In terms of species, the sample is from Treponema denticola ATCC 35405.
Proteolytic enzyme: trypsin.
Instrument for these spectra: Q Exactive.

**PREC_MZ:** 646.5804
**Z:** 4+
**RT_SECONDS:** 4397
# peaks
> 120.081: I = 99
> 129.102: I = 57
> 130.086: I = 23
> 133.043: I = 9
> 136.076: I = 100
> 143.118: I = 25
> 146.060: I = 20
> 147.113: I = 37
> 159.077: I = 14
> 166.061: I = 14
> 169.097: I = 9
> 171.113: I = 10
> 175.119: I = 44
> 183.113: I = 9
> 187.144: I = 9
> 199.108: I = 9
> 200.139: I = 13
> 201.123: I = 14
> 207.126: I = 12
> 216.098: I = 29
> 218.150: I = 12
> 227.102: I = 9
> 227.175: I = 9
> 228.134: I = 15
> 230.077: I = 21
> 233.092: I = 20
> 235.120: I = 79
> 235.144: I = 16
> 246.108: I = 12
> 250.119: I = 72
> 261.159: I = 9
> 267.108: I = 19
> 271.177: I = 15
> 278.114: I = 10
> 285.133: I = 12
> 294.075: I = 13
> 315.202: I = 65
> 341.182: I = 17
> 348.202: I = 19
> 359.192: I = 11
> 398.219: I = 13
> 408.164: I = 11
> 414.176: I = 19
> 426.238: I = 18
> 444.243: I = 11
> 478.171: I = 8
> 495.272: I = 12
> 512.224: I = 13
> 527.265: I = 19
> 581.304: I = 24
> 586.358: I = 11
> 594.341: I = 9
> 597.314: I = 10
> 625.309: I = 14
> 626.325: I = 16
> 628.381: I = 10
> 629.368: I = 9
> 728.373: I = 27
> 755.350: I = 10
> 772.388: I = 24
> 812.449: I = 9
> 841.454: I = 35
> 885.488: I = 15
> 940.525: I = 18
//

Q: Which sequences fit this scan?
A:
1) NYPHIFVTGGLNDSQVLFHEPAK | secure, 99%

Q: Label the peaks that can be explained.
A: imm Y (136.076); imm F (120.081); internal PH (235.120); a2 (250.119); y3 (315.202); y1-H2O (129.102); y1 (147.113); y7 (841.454); internal SQ (216.098); y6 (728.373); internal GL-CO (143.118); y5 (581.304); y1-NH3 (130.086); internal ND (230.077); internal FHE (414.176); internal PHI (348.202); internal HE (267.108); y8 (940.525); y4-H2O (426.238); internal LN (228.134); y2-NH3 (201.123); b5 (625.309); internal TG (159.077); internal HIF (398.219); y2-H2O (200.139); b4 (512.224); y2 (218.150); internal PHIF (495.272); internal PH-CO (207.126); internal FH (285.133); y4 (444.243); b2 (278.114); internal GL (171.113); b6-NH3 (755.350); a5 (597.314); internal PA (169.097); internal PHIFV (594.341); internal IF (261.159); internal EP (227.102); internal EP-CO (199.108)

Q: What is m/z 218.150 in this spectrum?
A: At m/z 218.150 the ion is y2, which denotes the last 2 residues (AK), charge 1+.

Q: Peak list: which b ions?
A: b2, b4 and b5.

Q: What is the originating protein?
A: Protease II (ptrB, Q73KS7), residues 610 to 632.

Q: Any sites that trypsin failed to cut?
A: No.